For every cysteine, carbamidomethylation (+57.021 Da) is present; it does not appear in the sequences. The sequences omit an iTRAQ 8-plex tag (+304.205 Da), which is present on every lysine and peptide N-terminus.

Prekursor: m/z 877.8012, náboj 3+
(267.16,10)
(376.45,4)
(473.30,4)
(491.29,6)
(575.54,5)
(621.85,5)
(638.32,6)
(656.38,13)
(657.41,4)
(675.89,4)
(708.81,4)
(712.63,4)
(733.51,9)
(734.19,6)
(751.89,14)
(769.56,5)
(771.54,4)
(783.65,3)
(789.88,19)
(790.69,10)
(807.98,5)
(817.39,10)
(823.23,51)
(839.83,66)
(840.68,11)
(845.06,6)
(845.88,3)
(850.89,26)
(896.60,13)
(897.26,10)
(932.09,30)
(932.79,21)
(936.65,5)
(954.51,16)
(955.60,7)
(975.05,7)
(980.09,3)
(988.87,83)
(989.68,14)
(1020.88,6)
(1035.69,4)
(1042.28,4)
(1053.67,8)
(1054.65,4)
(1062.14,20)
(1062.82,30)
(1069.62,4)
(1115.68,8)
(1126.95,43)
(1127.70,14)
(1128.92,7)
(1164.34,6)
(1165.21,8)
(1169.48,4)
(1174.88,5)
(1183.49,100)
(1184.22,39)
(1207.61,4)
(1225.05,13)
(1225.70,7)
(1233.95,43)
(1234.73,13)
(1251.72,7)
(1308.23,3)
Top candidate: ALKNNSNDIVNAIM(ox)ELTM(ox) 99%
Modifications: oxidation on M14 and oxidation on M18 | Formula: C97[13C]14H191N29[15N]2O37S2 | Calculated mass: 2630.3869 Da | Precursor error: -1.9 ppm | Explained intensity: 57% | Bond coverage: 12 of 17 | Observed mass: 2630.382 Da | Residues the ladder does not order: L2-N4, N5-D8
Annotated peaks:
ion	m/z
y2	267.16
y5	656.38
y6	769.56
y8	954.51
y9	1053.67
b1	376.45
b4	1035.69
b8++	733.51
b10++	839.83
b11++	896.60
b12++	932.09
b13++	988.87
b14++	1062.14
b15++	1126.95
b16++	1183.49
b17++	1233.95
y4-H2O	491.29
y5-H2O	638.32
y8-H2O	936.65
b17-H2O++	1225.05
b9++ or y14-H2O++	789.88
y5 isotope	657.41
y8 isotope	955.60
y9 isotope	1054.65

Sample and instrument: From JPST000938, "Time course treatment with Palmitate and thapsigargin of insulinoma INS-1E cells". The sample was prepared from Rattus rattus. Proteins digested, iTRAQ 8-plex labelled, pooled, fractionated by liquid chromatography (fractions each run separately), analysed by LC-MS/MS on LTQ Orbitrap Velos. Experimental condition: material: INS-1E insulinoma cells; strain: INS-1E. The sample was digested using trypsin. Tandem mass spectra were obtained on LTQ Orbitrap Velos by means of CID fragmentation. The fragment scans are low resolution (about ±0.5 m/z).